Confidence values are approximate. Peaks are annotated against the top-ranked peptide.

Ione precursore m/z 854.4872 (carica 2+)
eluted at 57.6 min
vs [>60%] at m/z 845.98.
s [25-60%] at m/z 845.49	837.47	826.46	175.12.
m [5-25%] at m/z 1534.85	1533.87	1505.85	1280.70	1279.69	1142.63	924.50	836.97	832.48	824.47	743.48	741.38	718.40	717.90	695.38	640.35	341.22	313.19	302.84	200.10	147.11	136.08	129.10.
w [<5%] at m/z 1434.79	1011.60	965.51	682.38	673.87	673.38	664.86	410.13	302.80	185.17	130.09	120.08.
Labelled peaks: y1 (175.12), b2 (200.10), b3 (313.19), y11-NH3++ (640.35), b12-H2O++ (673.38), b12-NH3++ (673.87), b12++ (682.38), b13++ (717.90), b13++ isotope (718.40), y7 (743.48), prec-H2O++ (845.49), prec-NH3++ (845.98), b8 (965.51), y9-NH3 (1011.60), y10-NH3 (1142.63), y11-NH3 (1279.69), y11-NH3 isotope (1280.70), b13 (1434.79), a14 (1505.85), b14 (1533.87)
Possible peptides: {"QALVHMRELLTAAVR": "fairly confident"}
Modifications: none | Molecular formula: C74H130N24O20S | Monoisotopic mass: 1706.9614 Da | Explained intensity: 56% | Cleavages seen: 6 of 14 | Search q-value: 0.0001 | Protein match: HECT domain E3 ubiquitin protein ligase 4 (Hectd4, E9Q2E4) | Location: 1620-1634 | Protein's organism: Mus musculus | Neutral mass: 1706.960 Da | Stretches of unproven order: Q1-A2, V4-E8, L9-A12

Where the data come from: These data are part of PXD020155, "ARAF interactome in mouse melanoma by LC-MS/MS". The sample originates from Mus musculus. The sample: strain: NRAS-mutated mouse melanoma cells; material: cultured melanoma cells; medium: HAM F-12 with 10% fetal bovine serum; extract: anti-ARAF immunoprecipitation, on-bead tryptic digest. Digestion: trypsin. The fragmentation method was HCD, and the measurements were made on Q Exactive HF-X.